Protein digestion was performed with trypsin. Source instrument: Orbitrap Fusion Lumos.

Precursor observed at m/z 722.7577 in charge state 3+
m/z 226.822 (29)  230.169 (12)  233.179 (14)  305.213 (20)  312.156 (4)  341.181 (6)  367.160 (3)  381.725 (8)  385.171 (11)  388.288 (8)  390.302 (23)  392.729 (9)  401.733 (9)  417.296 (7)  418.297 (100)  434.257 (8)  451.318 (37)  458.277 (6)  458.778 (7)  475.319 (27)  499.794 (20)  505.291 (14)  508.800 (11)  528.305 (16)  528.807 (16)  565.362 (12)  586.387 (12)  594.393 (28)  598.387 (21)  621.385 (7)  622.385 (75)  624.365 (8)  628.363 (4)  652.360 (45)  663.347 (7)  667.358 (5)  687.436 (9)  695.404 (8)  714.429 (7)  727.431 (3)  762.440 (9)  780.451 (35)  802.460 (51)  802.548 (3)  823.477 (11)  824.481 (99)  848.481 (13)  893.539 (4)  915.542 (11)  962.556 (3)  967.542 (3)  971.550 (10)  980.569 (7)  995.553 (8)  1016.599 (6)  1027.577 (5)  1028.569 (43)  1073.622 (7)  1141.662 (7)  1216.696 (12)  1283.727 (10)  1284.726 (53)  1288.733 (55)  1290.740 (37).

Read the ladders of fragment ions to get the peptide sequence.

Precursor (3+) at m/z 722.7577: neutral mass 2165.251 Da.

The y series is read from the C-terminus and starts from water plus a proton (19.018):
y1 451.318: +432.300 = K(+304.21)
y2 565.362: +114.044 = N
y3 622.385: +57.023 = G
y5 780.451: +158.066 = a gap (could be A + S, or G + T, in either order)
y6 893.539: +113.088 = L/I
y7 980.569: +87.030 = S
From the last y ion to the whole peptide (MH+): 1185.69 = a gap (residues unknown)

Reading the b ions from the N-terminus, with a proton (1.007) as the start:
b1 418.297: +417.290 = L/I with the terminal +304.21
b3 586.387: +168.090 = a gap (could be A + P, in either order)
b4 687.436: +101.049 = T
b5 802.460: +115.024 = D
b6 915.542: +113.082 = L/I
b7 1016.599: +101.057 = T
b8 1073.622: +57.023 = G

Across the two ladders, b 1073.622 to the complement of y 980.569: 113.07 = L/I

Sequence with mass gaps: [TMTpro]-L<168.090>TDLTGLSL<158.066>GNK[TMTpro]. Leu and Ile weigh the same, so both are written L.

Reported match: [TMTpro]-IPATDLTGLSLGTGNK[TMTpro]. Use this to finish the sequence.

168.090 Da is PA, whose residues add up to 168.090.
158.066 Da is GT, whose residues add up to 158.069.
Whole peptide: calculated 2165.255 Da, measured 2165.251.

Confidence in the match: 99%
Peak assignments: [(451.318, "y1+"), (565.362, "y2+"), (622.385, "y3+"), (780.451, "y5+"), (893.539, "y6+"), (980.569, "y7+"), (418.297, "b1+"), (586.387, "b3+"), (687.436, "b4+"), (802.460, "b5+"), (915.542, "b6+"), (1016.599, "b7+"), (1073.622, "b8+"), (762.440, "y5-H2O+"), (381.725, "y5-H2O++"), (962.556, "y7-H2O+"), (390.302, "a1+"), (385.171, "internal PATD"), (305.213, "tag ion")]
Further peaks fit a co-eluting peptide: [TMTpro]-IGFPEFK[TMTpro]/2 at m/z 723.44, with b2+ 475.319, y2+ 598.387, y3+ 727.431, y4+ 824.481, b5+ 848.481, y5+ 971.550, b6+ 995.553, y6+ 1028.569